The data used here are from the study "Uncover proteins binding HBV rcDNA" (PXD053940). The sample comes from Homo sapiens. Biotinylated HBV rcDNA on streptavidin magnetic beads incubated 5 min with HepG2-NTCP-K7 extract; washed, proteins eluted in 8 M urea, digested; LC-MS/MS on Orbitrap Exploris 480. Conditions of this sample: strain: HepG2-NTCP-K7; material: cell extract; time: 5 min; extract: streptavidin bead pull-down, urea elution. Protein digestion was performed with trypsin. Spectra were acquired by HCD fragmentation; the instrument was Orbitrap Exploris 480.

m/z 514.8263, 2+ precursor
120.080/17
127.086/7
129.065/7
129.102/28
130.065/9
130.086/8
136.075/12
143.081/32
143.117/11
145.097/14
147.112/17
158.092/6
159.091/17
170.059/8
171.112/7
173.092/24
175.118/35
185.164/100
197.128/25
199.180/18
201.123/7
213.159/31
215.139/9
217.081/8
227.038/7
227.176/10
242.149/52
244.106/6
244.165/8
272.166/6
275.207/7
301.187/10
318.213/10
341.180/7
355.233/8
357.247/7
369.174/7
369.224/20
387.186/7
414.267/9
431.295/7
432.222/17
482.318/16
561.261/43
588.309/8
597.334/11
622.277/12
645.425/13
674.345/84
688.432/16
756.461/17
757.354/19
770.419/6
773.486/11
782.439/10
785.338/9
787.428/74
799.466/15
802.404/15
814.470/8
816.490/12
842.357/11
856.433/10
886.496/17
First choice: LVQGSILK(carb)K, 90%
Modified residues: carbamylation on K8
Chemical formula: C46H85N13O13
Precursor error: -0.9 ppm
Bonds covered: 5 of 8
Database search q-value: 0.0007
Observed mass: 1027.638 Da
Order not fixed by the main ion series: L1-V2, G4-I6
Peak annotations:
y(1) 147.112
y(2) 318.213
y(3) 431.295
y(6) 688.432
y(7) 816.490
b(2) 213.159
y(1)-H2O 129.102
y(1)-NH3 130.086
y(2)-NH3 301.187
y(3)-NH3 414.267
y(7)-NH3 799.466
a(2) 185.164